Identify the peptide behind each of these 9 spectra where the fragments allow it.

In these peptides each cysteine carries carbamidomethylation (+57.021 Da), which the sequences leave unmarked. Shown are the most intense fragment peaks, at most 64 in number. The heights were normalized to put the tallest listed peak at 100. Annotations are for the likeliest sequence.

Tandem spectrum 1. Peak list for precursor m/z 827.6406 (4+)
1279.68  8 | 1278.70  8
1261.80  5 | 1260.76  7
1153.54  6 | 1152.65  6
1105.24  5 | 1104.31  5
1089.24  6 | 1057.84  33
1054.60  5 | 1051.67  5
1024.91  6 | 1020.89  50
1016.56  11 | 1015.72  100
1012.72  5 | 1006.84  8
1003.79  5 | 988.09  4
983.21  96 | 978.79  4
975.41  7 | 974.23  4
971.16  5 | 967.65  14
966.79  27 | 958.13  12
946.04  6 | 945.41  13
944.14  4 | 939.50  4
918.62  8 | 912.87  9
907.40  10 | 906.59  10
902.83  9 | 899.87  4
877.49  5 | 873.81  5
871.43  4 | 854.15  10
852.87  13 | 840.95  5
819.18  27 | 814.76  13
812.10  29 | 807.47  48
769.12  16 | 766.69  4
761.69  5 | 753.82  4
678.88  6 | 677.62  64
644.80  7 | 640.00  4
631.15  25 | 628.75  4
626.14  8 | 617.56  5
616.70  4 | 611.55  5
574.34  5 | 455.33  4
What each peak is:
* 574.34 = y5
* 918.62 = y8 +KTD
* 852.87 = y16^2
* 902.83 = y17^2 +V
* 1015.72 = y19^2 +PE
* 677.62 = y19^3
* 1089.24 = y20^2 +F
* 769.12 = y21^3 +K
* 907.40 = y25^3
* 945.41 = y26^3 +N
* 983.21 = y27^3 +L
* 1020.89 = y28^3 +I
* 1278.70 = b11
* 958.13 = y18-18^2
* 871.43 = b8-17
* 807.47 = y22^3 or b23-98^3
* 966.79 = y18^2 or y19-98^2
* 1279.68 = b11 iso1
Putative peptide: M(+15.99)TILNSLVDKFPEVGEAFAS(+79.97)GSKTDSEPNK
Match confidence: very low
Close rivals: M(+15.99)TILNSLVDKFPEVGEAFASGS(+79.97)KTDSEPNK (very low); M(+15.99)TILNSLVDKFPEVGEAFASGSKTDS(+79.97)EPNK (very low); M(+15.99)TILNSLVDKFPEVGEAFASGSKT(+79.97)DSEPNK (very low)
The site of the modification is ambiguous.

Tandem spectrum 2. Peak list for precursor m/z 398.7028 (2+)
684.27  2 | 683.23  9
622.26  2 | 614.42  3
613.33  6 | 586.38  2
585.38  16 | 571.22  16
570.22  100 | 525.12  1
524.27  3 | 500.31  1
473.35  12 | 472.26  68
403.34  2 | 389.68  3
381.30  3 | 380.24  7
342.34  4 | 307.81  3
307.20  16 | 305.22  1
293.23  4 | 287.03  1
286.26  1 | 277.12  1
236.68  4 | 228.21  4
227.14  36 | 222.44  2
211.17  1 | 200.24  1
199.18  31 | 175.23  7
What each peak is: no ion series assigned
Putative peptide: no reliable match

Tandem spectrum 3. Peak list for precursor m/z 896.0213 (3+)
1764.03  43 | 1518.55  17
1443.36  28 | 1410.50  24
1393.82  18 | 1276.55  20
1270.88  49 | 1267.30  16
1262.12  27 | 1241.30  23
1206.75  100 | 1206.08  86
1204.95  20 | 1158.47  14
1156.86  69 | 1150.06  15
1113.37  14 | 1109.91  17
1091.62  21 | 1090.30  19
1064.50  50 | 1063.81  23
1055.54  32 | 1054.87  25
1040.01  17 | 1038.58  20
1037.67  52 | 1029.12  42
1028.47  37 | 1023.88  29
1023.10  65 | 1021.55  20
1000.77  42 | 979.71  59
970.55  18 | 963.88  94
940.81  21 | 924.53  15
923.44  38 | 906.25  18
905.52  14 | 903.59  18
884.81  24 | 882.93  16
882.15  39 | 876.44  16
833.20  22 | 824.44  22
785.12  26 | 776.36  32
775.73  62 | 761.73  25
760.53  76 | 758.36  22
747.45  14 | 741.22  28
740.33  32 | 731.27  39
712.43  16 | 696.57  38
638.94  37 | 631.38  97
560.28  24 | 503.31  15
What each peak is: no ion series assigned
Putative peptide: no peptide assigned

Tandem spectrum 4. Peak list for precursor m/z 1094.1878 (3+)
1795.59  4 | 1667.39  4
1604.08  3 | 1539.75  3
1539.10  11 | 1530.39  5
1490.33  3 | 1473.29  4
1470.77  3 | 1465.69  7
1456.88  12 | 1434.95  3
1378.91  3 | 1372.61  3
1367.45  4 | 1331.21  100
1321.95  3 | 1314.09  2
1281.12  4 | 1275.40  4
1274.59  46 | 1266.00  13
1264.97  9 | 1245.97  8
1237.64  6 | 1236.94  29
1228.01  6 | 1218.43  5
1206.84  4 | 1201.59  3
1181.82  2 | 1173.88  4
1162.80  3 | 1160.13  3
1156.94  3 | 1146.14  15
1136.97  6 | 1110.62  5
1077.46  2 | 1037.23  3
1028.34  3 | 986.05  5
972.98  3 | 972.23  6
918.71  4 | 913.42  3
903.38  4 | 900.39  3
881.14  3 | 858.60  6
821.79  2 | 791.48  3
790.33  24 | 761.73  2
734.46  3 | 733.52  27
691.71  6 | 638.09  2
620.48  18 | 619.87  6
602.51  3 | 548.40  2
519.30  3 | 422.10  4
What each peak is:
* 422.10 = y4
* 620.48 = y6 +PT
* 733.52 = y7 +L
* 790.33 = y8 +G
* 1470.77 = y14
* 1264.97 = y25^2
* 1110.62 = b22^2
* 1146.14 = b23^2 +A
* 1245.97 = b25^2 +SL
* 1274.59 = b26^2 +G
* 1331.21 = b27^2 +L
* 1465.69 = b30^2 +PTA
* 1539.10 = b31^2 +F
* 519.30 = b6-18
* 1236.94 = b25-18^2
* 1456.88 = b30-18^2
* 1490.33 = b31-98^2
* 1266.00 = b26-18^2 or b26-17^2
* 734.46 = y7 iso1
* 791.48 = y8 iso1
Putative peptide: EPAPAASEPASDTEASSIVS(+79.97)ELASLGLPTAFGK
Match confidence: low
Close rivals: EPAPAASEPASDTEASS(+79.97)IVSELASLGLPTAFGK (very low); EPAPAASEPASDTEAS(+79.97)SIVSELASLGLPTAFGK (very low); EPAPAASEPASDT(+79.97)EASSIVSELASLGLPTAFGK (very low)
The site of the modification is ambiguous.

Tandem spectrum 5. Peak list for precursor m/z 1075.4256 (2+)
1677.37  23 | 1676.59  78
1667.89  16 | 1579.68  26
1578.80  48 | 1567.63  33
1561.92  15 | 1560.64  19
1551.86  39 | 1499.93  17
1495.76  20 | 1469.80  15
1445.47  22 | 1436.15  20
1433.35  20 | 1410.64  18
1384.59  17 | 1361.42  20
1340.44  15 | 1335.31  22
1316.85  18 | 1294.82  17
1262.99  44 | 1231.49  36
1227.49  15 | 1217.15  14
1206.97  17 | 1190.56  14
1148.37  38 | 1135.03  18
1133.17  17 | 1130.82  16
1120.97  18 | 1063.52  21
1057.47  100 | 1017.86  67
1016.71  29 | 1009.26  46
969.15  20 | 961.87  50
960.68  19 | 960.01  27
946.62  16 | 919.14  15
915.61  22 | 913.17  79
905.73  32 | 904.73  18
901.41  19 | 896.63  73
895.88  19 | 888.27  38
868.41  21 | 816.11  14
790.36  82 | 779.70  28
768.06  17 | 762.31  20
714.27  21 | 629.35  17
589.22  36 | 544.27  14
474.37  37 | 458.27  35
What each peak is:
* 474.37 = y4
* 589.22 = y5 +D
* 919.14 = y9
* 1384.59 = y13
* 1231.49 = b13
* 1676.59 = b18
* 901.41 = y9-18
* 1190.56 = b14-98
* 1578.80 = b18-98
* 895.88 = b20-98^2
* 1579.68 = b18-98 iso1
Putative peptide: VGS(+79.97)GALGGSKGS(+79.97)LGGSEDPDGW
Match confidence: low
Close rivals: VGSGALGGS(+79.97)KGS(+79.97)LGGSEDPDGW (very low); VGS(+79.97)GALGGS(+79.97)KGSLGGSEDPDGW (very low)
The site of the modification is ambiguous.

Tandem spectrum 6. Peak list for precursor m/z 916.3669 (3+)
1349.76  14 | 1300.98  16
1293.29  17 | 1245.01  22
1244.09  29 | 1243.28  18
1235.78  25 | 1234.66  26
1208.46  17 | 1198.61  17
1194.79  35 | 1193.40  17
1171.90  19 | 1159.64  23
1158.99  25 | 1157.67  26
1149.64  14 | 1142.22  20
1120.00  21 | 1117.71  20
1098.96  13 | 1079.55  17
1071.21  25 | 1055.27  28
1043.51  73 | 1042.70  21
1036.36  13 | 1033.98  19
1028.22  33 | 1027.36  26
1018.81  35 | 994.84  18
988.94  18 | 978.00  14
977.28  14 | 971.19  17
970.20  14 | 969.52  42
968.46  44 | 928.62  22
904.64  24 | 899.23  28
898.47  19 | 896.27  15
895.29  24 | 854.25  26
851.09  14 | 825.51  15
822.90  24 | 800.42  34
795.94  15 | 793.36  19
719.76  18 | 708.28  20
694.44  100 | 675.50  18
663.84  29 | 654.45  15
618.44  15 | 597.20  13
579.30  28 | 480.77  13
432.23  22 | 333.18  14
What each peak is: no ion series assigned
Putative peptide: none found

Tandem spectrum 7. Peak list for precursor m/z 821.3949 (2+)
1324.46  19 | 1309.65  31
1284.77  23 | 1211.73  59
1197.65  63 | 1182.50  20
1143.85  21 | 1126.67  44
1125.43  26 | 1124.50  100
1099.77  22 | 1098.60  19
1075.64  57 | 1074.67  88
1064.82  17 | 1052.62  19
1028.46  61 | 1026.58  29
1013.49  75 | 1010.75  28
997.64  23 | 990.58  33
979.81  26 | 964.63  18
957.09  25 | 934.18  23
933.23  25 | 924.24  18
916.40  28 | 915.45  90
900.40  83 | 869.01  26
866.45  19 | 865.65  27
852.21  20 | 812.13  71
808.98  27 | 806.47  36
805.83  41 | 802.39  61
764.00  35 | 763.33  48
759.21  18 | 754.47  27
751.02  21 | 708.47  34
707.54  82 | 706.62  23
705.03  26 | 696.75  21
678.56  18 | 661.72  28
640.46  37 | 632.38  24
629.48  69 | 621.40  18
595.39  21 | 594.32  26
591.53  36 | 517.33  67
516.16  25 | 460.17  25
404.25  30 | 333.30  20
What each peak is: no ion series assigned
Putative peptide: no reliable match

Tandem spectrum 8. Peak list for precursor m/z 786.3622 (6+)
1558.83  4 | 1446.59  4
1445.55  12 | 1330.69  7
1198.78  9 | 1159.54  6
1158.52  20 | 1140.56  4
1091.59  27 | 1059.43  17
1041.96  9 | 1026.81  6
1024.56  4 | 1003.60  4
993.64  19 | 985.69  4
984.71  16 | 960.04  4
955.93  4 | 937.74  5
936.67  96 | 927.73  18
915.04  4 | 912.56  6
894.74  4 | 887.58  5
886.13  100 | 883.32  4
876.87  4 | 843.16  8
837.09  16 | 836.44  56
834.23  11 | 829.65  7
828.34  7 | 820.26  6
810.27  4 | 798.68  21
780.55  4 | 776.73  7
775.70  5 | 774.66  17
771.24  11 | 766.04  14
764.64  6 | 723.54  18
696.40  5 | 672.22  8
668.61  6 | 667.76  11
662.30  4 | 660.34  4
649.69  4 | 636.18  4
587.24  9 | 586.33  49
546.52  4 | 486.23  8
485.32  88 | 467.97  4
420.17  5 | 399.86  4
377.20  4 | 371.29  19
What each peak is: no ion series assigned
Putative peptide: unidentified

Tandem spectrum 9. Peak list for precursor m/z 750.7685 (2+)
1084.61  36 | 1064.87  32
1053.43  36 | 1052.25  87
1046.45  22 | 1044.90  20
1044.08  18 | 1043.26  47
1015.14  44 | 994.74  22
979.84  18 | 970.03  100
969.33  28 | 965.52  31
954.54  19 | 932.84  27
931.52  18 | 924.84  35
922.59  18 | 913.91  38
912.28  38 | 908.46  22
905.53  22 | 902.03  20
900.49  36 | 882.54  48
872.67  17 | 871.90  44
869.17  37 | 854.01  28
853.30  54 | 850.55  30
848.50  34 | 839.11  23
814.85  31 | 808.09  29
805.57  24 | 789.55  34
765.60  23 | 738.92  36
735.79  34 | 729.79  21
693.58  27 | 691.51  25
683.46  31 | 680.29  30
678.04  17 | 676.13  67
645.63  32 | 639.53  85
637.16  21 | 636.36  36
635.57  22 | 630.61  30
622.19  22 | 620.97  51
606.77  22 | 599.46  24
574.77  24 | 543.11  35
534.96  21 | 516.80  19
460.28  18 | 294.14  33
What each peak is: no ion series assigned
Putative peptide: unassigned

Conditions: Digestion: trypsin. MS used: LTQ Orbitrap. Fragments were measured at unit resolution, so match them within 0.5 m/z.